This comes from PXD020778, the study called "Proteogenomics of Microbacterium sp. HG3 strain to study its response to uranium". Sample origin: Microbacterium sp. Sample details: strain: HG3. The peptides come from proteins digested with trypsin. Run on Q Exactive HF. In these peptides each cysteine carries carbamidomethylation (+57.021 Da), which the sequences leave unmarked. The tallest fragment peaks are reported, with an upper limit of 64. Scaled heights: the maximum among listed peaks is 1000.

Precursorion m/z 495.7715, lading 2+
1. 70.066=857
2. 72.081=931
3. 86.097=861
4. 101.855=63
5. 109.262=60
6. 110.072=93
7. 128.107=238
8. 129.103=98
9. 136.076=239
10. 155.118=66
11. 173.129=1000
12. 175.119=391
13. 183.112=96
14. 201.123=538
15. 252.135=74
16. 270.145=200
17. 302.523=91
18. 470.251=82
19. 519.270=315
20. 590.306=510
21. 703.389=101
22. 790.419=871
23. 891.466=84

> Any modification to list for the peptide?
None to report.

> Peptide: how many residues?
The peptide is 9 residues long.

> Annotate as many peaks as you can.
mz,ion
72.08,immonium V
86.10,immonium L/I
173.13,a2
175.12,y1
183.11,b2-H2O
201.12,b2
270.15,b3-H2O
519.27,y4
590.31,y5
703.39,y6
790.42,y7
891.47,y8

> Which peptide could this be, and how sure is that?
* VTSLASAWR (prob. 99%)

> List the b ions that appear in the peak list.
b2.